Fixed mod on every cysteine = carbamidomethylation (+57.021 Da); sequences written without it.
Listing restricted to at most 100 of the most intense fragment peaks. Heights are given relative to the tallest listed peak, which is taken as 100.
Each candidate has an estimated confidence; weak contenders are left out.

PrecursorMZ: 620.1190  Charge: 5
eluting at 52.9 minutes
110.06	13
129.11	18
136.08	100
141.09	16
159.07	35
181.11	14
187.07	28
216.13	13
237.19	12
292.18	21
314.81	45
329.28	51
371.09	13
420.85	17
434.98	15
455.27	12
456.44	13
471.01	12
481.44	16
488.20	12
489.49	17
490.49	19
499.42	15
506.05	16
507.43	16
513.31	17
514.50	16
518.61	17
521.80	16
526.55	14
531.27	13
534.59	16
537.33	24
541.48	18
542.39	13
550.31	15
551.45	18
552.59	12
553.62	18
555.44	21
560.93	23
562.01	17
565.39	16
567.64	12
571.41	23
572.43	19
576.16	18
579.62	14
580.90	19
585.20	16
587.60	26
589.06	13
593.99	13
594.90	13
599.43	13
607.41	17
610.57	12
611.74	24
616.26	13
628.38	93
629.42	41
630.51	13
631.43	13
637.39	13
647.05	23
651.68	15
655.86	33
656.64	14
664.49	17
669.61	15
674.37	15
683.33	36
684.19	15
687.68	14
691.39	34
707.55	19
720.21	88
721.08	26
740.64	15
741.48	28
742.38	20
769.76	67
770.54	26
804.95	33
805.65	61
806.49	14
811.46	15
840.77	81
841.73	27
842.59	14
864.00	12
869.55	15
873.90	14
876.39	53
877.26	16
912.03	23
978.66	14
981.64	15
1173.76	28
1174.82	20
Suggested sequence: GEYQESRPLGASAAAAVGAHPVHVLPSDGPR (99%)
Modified residues: none
Chemical formula: C134H210N42O43
Mass error: +1.6 ppm
Explained intensity: 41%
Bond coverage: 15 of 30
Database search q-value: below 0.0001
Protein's organism: Toxoplasma gondii
Neutral mass: 3095.559 Da
Fragment annotation: imm. H at 110.06, imm. Y at 136.08, a(2) at 159.07, b(2) at 187.07, y(6)++ at 314.81, y(3) at 329.28, y(9)++ at 489.49, y(5)-H2O or y(15)+++ at 513.31, y(5) at 531.27, b(11)++ at 594.90, y(6) at 628.38, y(6) 13C at 629.42, y(12)++ at 655.86, y(13)++ at 691.39, y(14)++ at 720.21, y(7) at 741.48, y(15)++ at 769.76, y(16)++ at 804.95, y(17)++ at 840.77, y(18)++ at 876.39, y(11) at 1173.76, y(11) 13C at 1174.82

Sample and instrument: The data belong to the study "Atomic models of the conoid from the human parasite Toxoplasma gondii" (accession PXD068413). The sample material stems from Toxoplasma gondii. Proteins were cut into peptides with trypsin. The spectra were recorded on Orbitrap Eclipse. Expect fragment mass errors of up to 0.5 m/z.